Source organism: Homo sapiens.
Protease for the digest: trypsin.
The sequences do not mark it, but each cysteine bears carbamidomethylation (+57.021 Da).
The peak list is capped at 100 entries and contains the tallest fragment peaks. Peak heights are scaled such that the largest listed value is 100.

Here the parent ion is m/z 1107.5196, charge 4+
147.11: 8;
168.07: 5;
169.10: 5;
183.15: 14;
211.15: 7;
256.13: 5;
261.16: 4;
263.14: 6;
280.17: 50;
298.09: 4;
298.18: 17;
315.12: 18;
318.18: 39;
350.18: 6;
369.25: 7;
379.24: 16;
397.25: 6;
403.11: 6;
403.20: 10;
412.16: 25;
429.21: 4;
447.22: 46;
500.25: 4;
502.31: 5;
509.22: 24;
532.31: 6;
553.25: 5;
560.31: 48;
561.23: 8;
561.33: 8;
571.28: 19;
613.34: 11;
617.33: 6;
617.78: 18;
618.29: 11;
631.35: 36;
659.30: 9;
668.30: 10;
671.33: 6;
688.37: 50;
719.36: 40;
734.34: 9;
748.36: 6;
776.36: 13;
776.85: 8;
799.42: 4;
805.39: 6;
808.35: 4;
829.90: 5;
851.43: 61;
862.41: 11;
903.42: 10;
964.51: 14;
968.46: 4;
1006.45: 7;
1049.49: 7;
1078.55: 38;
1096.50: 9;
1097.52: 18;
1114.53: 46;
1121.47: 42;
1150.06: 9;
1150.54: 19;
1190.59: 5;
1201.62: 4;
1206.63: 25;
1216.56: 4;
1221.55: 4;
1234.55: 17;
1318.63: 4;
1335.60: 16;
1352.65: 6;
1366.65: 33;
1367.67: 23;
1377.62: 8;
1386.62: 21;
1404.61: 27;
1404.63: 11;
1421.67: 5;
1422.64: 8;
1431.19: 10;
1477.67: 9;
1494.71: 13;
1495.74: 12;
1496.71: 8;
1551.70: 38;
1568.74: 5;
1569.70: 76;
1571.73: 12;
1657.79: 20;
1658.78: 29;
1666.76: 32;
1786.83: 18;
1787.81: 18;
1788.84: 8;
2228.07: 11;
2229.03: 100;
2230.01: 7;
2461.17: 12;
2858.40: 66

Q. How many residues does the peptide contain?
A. 40 residues long.

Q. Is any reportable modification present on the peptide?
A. Yes, the peptide carries deamidation on N9.

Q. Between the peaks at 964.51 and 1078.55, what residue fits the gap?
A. Taking the difference yields 114.04, in agreement with asparagine (N), residue mass 114.04.

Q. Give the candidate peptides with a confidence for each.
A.
#1 CGPPPPIDN(deam)GDITSFPLSVYAPASSVEYQCQNLYQLEGNK, probability 95%

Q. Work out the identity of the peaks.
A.
  147.11 y1
  169.10 int. AP
  183.15 int. PI-28
  211.15 int. PI
  256.13 int. PAS
  261.16 y2
  263.14 int. VY
  280.17 int. PLS-18
  298.18 int. PLS
  315.12 b3
  318.18 y3
  350.18 int. SVY
  397.25 int. PLSV
  403.11 int. DN(deam)GD
  403.20 int. YAPA
  412.16 b4
  429.21 y4-18
  447.22 y4
  502.31 int. PPPPI
  509.22 b5
  560.31 y5
  571.28 int. PASSVE
  617.33 int. PPPPID
  631.35 int. PLSVYA
  671.33 y6-17
  688.37 y6
  719.36 b7
  851.43 y7
  964.51 y8
  1006.45 b10
  1078.55 y9
  1114.53 y19^2
  1121.47 b11
  1150.06 y20^2
  1206.63 y10
  1216.56 b12-18
  1234.55 b12
  1335.60 b13
  1366.65 y11
  1404.61 b14-18
  1422.64 b14
  1477.67 y12-17
  1494.71 y12
  1551.70 b15-18
  1569.70 b15
  1657.79 y13
  1666.76 b16
  1786.83 y14
  1788.84 y32-17^2
  2228.07 y19
  2858.40 y25